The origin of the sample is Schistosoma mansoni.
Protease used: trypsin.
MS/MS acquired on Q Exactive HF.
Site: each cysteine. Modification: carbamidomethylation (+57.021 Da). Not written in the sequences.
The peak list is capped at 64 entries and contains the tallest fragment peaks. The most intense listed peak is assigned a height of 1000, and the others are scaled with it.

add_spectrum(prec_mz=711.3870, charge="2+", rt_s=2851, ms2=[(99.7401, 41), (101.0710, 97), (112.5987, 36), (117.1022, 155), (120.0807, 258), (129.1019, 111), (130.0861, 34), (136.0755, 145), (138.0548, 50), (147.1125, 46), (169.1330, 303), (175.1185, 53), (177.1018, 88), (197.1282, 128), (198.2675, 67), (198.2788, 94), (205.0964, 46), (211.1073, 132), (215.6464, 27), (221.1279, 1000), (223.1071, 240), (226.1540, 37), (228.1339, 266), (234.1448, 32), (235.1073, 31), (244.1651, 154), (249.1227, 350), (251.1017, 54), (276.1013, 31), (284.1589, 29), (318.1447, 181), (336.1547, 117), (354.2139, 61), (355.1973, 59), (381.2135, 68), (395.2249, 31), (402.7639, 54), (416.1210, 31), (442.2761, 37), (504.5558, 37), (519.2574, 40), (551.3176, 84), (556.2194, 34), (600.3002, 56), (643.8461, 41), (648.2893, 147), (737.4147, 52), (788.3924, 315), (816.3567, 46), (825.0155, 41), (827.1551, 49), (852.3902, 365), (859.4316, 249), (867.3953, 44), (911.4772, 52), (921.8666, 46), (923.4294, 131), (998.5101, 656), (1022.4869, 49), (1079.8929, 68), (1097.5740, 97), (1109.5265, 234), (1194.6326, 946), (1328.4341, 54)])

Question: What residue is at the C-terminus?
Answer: K, lysine.

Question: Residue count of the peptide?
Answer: 14 amino acid residues.

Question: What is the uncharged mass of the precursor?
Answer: Evaluating 2 × (m/z − 1.00728) gives 1420.759 Da.

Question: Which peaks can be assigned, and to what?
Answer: {"147.1125": "y1 +K", "234.1448": "y2 +S", "381.2135": "y3 +F", "551.3176": "y5 +GL", "737.4147": "y7 +SV", "911.4772": "y9 +SS", "998.5101": "y10 +S", "1097.5740": "y11 +V", "1194.6326": "y12 +P", "228.1339": "b2 +VQ", "129.1019": "y1-H2O", "130.0861": "y1-NH3", "211.1073": "b2-NH3", "284.1589": "internal PVS", "101.0710": "imm(Q)", "120.0807": "imm(F)"}

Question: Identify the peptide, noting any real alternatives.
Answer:
#1 VQPVSSSSVGLFSK (prob. 0.99)
Likely interfering peptide: TFSYAGFEM[Oxidation]QPK, charge 2, m/z 711.32; its peaks: y2 244.1651, b2 249.1227, b3 336.1547, y4 519.2574, y7 852.3902, y8 923.4294